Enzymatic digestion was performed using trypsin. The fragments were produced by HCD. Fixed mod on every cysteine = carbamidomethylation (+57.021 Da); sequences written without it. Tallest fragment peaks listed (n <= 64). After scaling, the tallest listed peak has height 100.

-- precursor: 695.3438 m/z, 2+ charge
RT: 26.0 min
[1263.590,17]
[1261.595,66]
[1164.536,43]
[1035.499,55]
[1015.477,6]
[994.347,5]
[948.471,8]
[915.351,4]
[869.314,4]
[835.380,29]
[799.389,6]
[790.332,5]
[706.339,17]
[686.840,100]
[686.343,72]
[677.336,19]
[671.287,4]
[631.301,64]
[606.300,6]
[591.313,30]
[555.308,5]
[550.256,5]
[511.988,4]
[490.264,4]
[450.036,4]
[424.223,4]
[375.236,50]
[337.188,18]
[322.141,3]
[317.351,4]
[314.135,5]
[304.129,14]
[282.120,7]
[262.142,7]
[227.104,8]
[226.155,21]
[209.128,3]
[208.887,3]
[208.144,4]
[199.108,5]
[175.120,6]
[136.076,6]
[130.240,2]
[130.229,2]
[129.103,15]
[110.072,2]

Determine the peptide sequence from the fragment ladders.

With a charge of 2+, the precursor at m/z 695.3438 amounts to 1388.673 Da as a neutral molecule.

y series, C-terminal end first, starting from the mass of water plus a proton (19.018):
y1 175.120: +156.102 = R
y3 375.236: +200.116 = a gap that fits L/I + S, or T + V (order open)
y4 490.264: +115.028 = D
y5 591.313: +101.049 = T
y6 706.339: +115.026 = D
y7 835.380: +129.041 = E
y8 948.471: +113.091 = L/I
y9 1035.499: +87.028 = S
y10 1164.536: +129.037 = maybe E
y11 1261.595: +97.059 = P
MH+ exceeds the last y ion by 128.09, corresponding to K

In the b series, reading runs from the N-terminus and begins at a proton (1.007):
b2 226.155: +225.148 = a gap that fits K + P (order open)
b? 799.389: +573.234 = a stretch that the mass alone does not identify

Combined: KP<gap 129.037>SLEDTD<gap 200.116>R. These steps give only the mass of each gap. Read L as L or I.

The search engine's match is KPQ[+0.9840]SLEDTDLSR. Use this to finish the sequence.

129.037: Q[+0.9840], 129.043 by calculation
200.116: LS, 200.116 by calculation
Whole peptide: calculated 1388.678 Da, measured 1388.673.

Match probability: 99%
Assigned peaks:
mz,ion
175.120,y1
199.108,int PQ[+0.9840]-CO
208.144,b2-H2O
209.128,b2-NH3
226.155,b2
227.104,int PQ[+0.9840]
314.135,int PQ[+0.9840]S
337.188,b3-H2O
375.236,y3
424.223,b4-H2O
490.264,y4
591.313,y5
631.301,y11++
671.287,int PQ[+0.9840]SLED
686.343,p-H2O++
686.840,p-NH3++
706.339,y6
799.389,b7
835.380,y7
948.471,y8
1035.499,y9
1164.536,y10
1261.595,y11